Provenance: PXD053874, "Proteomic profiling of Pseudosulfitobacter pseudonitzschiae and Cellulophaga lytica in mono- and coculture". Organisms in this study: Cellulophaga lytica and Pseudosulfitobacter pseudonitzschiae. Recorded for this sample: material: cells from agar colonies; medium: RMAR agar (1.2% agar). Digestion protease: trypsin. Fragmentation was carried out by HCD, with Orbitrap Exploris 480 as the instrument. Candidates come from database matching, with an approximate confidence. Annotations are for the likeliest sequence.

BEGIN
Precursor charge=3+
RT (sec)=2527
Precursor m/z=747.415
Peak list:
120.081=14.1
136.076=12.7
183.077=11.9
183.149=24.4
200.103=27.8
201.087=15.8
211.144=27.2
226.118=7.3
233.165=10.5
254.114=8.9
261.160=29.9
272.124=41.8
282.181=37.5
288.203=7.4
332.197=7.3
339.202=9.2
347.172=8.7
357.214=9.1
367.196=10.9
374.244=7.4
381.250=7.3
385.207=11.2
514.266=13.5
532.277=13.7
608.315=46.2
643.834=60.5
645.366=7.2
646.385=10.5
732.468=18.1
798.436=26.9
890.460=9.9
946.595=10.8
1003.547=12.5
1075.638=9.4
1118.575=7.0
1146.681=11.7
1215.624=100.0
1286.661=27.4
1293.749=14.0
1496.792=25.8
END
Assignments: 288.20 is y(2) +LR, 646.39 is y(5) +TKE, 890.46 is y(7) +ED, 1003.55 is y(8) +I, 1118.58 is y(9) +D, 1215.62 is y(10) +P, 608.32 is y(10)^2+, 1286.66 is y(11) +A, 643.83 is y(11)^2+, 1496.79 is y(13) +PI, 798.44 is y(14)^2+ +V, 201.09 is b(2) +EA, 272.12 is b(3) +A, 385.21 is b(4) +I, 532.28 is b(5) +F, 645.37 is b(6) +L, 183.08 is b(2)-H2O, 254.11 is b(3)-H2O, 367.20 is b(4)-H2O, 514.27 is b(5)-H2O, 357.21 is a(4), 183.15 is internal PI-CO, 211.14 is internal PI, 233.17 is internal IF-CO, 261.16 is internal IF, 282.18 is internal PIA, 332.20 is internal AIF, 374.24 is internal IFL, 381.25 is internal VPIA, 120.08 is imm(F)
Potential peptides:
* EAAIFLVPIAPDIEDTKELR, almost certain
PTMs: none | Chemical formula: C102H166N24O32 | Theoretical neutral mass: 2239.2100 Da | Explained intensity: 83% | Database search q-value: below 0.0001 | Protein: Phytoene desaturase (Celly_0458, F0R9H1) | Location: 365-384 | Protein's organism: Cellulophaga lytica
Another precursor seems to contribute: AQFAETLPVYLLK (2+), giving 200.10 is b(2), 347.17 is b(3), 732.47 is y(6), 946.60 is y(8), 1075.64 is y(9), 1146.68 is y(10), 1293.75 is y(11)